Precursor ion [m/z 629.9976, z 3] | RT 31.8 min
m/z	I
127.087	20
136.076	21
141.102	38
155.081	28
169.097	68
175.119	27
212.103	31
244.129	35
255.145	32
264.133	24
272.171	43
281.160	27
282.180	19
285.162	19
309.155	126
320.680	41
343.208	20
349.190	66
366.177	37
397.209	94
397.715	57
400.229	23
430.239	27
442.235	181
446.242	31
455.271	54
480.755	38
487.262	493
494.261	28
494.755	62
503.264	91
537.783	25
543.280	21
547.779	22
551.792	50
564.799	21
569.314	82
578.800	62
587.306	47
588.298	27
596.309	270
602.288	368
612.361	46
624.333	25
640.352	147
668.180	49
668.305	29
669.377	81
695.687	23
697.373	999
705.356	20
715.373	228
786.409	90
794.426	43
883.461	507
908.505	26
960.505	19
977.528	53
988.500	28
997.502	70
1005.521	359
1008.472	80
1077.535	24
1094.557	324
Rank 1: RQAVGGAGPPNPAIN[+0.9840]GSAPR
Chance of being right: 0.99
Mods: deamidation on N15; Formula: C79H130N28O26; Theoretical neutral mass: 1886.9711 Da; Precursor mass error: -0.1 ppm; Bond coverage: 15 of 19; From protein: SHC-transforming protein 1 (SHC1, P29353); Position in protein: 437-456; Taxon: Homo sapiens; Order not shown by the fragments: R1-V4
Peak labels: GP-CO internal (127.087); PA-CO internal (141.102); GP internal (155.081); PA internal (169.097); y1 (175.119); PN internal (212.103); y2-NH3 (255.145); y2 (272.171); PAI internal (282.180); PPN internal (309.155); b7^2 (320.680); y3 (343.208); b8^2 (349.190); GPPN internal (366.177); PAIN[+0.9840] internal (397.209); b9^2 (397.715); y4 (430.239); y9^2 (442.235); b10^2 (446.242); b4 (455.271); y5 (487.262); b11-H2O^2 (494.261); b11-NH3^2 (494.755); b11^2 (503.264); b12-NH3^2 (543.280); y11^2 (547.779); b12^2 (551.792); b6 (569.314); b13-NH3^2 (578.800); b13^2 (587.306); y12^2 (596.309); y6 (602.288); a7 (612.361); b7 (640.352); a8 (669.377); b8 (697.373); y7 (715.373); y8 (786.409); b9 (794.426); y9 (883.461); a11 (977.528); b11-NH3 (988.500); y10 (997.502); b11 (1005.521); y11-NH3 (1077.535); y11 (1094.557)

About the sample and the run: In terms of species, the sample is from Homo sapiens. Dissociation method: HCD.